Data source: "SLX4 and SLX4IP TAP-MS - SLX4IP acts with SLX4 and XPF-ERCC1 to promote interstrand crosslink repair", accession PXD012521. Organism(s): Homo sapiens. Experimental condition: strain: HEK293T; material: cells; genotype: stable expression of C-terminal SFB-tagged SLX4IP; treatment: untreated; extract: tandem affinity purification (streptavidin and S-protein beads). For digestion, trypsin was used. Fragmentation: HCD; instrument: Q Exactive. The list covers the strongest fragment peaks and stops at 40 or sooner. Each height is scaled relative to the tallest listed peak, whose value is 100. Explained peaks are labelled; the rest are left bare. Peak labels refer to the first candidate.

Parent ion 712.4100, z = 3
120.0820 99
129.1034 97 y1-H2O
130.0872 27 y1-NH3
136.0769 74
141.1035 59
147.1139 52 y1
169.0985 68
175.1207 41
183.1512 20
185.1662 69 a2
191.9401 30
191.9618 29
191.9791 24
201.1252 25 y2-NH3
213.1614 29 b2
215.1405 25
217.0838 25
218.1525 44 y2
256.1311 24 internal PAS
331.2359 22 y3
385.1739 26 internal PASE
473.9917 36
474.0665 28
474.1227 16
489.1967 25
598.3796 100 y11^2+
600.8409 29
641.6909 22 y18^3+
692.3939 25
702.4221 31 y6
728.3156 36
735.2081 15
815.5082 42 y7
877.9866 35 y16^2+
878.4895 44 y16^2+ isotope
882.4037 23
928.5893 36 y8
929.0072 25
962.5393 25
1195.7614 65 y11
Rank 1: VLPASELS(+27.99)DPGLLLKQDLAK (outside chance); alternatively VLPAS(+27.99)ELSDPGLLLKQDLAK (outside chance)
The fragments leave the site open.